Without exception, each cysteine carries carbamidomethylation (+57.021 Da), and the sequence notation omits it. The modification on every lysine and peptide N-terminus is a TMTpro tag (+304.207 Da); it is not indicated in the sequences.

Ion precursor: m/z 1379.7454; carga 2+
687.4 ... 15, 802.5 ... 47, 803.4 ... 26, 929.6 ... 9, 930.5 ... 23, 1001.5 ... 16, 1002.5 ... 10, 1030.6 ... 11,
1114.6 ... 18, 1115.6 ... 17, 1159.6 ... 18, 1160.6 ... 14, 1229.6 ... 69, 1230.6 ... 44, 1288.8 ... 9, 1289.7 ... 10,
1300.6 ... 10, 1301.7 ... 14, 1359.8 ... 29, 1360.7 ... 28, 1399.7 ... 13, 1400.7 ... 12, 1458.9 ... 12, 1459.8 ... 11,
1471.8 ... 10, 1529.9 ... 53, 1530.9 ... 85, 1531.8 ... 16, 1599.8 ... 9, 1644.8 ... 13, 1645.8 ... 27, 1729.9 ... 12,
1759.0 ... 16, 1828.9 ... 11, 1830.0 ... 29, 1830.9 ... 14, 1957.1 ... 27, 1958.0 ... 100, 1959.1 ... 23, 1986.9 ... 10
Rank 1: GPVEDGAALDAVAEETGVALLSLTR
Reliability: 99%
Calculated monoisotopic mass: 2757.4721 Da | Mass error: +1.5 ppm | Intensity explained: 76% | Bond coverage: 12 of 24 | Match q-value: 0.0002 | Source protein: Putative DNA-binding protein (KY5_7737, A0A291QMU8) | Location: 84-108 | Species: Streptomyces formicae | Measured neutral mass: 2757.476 Da
Peak annotations:
- 929.6: y9
- 1030.6: y10
- 1159.6: y11
- 1288.8: y12
- 1359.8: y13
- 1458.9: y14
- 1529.9: y15
- 1644.8: y16
- 1828.9: y18
- 1957.1: y20
- 687.4: b4
- 802.5: b5
- 930.5: b7
- 1001.5: b8
- 1114.6: b9
- 1229.6: b10
- 1300.6: b11
- 1399.7: b12
- 1599.8: b14
- 1830.0: b16
- 1958.0: a18
- 803.4: b5 isotope
- 1002.5: b8 isotope
- 1115.6: b9 isotope
- 1160.6: y11 isotope
- 1230.6: b10 isotope
- 1360.7: y13 isotope
- 1400.7: b12 isotope
- 1459.8: y14 isotope
- 1830.9: b16 isotope

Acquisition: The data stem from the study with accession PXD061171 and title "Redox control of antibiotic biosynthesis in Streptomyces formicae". The analysed material came from Streptomyces formicae. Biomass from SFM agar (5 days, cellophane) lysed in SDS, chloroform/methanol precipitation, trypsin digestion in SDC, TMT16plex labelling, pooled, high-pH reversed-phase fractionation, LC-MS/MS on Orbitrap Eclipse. Sample details: material: whole-cell biomass; medium: SFM agar; time: 5 days growth. Enzyme used for proteolysis: trypsin. Spectra were acquired by CID fragmentation; the instrument was Orbitrap Eclipse. Fragment masses are of low resolution, good to about 0.5 m/z.